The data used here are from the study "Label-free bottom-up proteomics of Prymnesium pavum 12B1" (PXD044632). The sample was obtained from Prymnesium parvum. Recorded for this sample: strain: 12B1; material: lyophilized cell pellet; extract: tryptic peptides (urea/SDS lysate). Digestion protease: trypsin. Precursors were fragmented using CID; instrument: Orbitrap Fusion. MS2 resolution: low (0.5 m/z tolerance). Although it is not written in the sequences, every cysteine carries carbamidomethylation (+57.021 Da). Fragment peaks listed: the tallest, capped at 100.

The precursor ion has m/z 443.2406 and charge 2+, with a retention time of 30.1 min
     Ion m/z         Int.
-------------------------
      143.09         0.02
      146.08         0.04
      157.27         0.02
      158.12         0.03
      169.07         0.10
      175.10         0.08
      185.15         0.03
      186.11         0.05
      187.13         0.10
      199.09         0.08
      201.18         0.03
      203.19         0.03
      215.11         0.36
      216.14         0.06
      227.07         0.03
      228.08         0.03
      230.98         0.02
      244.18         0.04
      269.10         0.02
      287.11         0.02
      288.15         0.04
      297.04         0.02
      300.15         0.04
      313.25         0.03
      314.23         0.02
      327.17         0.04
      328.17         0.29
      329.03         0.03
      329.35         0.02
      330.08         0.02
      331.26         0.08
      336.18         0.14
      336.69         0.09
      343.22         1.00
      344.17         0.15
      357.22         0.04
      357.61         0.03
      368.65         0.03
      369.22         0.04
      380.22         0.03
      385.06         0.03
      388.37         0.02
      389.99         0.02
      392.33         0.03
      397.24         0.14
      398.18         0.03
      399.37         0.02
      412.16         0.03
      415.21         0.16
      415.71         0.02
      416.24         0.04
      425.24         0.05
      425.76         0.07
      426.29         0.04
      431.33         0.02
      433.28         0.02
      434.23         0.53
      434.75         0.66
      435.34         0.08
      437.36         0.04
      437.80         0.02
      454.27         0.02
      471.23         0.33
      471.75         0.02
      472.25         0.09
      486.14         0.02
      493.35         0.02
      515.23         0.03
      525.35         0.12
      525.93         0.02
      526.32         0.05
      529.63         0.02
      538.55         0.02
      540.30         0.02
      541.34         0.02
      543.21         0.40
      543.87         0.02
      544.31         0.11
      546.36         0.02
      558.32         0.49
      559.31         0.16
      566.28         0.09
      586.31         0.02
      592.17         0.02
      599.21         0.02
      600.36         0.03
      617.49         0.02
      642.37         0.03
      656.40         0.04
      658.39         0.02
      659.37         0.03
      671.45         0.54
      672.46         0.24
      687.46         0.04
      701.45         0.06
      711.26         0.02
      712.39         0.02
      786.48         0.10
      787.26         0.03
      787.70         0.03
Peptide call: VDLSQPAR (high)
Molecular formula: C37H64N12O13
Monoisotopic mass: 884.4716 Da
Precursor error: -5.6 ppm
Bonds covered: 6 of 7
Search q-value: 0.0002
Protein's organism: Prymnesium parvum
Order not fixed by the main ion series: P6-A7
Annotation: 175.10 -> y1+, 343.22 -> y3+, 471.23 -> y4+, 558.32 -> y5+, 671.45 -> y6+, 336.18 -> y6++, 786.48 -> y7+, 215.11 -> b2+, 328.17 -> b3+, 415.21 -> b4+, 543.21 -> b5+, 158.12 -> y1-NH3+, 397.24 -> b4-H2O+, 525.35 -> b5-H2O+, 187.13 -> a2+, 300.15 -> a3+, 434.23 -> precursor-H2O++, 398.18 -> b4-H2O+ isotope, 559.31 -> y5+ isotope, 672.46 -> y6+ isotope